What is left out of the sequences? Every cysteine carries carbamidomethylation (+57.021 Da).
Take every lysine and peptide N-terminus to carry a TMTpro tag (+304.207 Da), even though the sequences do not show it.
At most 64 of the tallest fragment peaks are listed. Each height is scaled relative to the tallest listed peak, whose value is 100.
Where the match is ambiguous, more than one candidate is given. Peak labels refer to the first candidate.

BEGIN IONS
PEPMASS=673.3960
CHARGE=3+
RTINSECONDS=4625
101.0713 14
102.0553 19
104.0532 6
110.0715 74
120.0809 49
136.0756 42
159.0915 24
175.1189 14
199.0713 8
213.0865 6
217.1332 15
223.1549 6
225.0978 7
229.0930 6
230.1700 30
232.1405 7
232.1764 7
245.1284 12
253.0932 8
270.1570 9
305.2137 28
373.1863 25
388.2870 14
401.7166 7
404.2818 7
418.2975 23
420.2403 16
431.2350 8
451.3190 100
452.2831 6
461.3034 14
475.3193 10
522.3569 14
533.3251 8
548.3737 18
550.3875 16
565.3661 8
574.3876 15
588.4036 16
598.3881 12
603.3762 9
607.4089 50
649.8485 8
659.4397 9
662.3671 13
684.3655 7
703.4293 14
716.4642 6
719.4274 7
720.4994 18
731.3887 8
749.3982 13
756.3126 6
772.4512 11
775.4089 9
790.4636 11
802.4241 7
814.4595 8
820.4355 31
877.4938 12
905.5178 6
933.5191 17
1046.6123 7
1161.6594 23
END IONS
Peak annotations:
| m/z | ion |
|---|---|
| 451.3190 | y1 |
| 550.3875 | y2 |
| 607.4089 | y3 |
| 720.4994 | y4 |
| 420.2403 | b1 |
| 533.3251 | b2 |
| 662.3671 | b3 |
| 749.3982 | b4 |
| 820.4355 | b5 |
| 933.5191 | b6 |
| 1046.6123 | b7 |
| 649.8485 | b9 2+ |
| 731.3887 | b4-H2O |
| 802.4241 | b5-H2O |
| 102.0553 | immonium E |
| 110.0715 | immonium H |
| 305.2137 | tag ion |
Candidates, best first:
#1 DIESALLDHLGVK: high
Mods: only the fixed ones
Error: -2.1 ppm
Matched intensity: 42%

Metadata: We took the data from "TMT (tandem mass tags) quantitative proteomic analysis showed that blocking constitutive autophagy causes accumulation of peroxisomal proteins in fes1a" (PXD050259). The sample is from Arabidopsis thaliana. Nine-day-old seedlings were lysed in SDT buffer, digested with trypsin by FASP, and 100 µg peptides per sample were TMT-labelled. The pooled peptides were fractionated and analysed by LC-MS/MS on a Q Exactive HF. Experimental condition: material: seedlings; medium: MS solid medium. Digested with trypsin. Fragmentation was carried out by HCD, with Q Exactive HF as the instrument.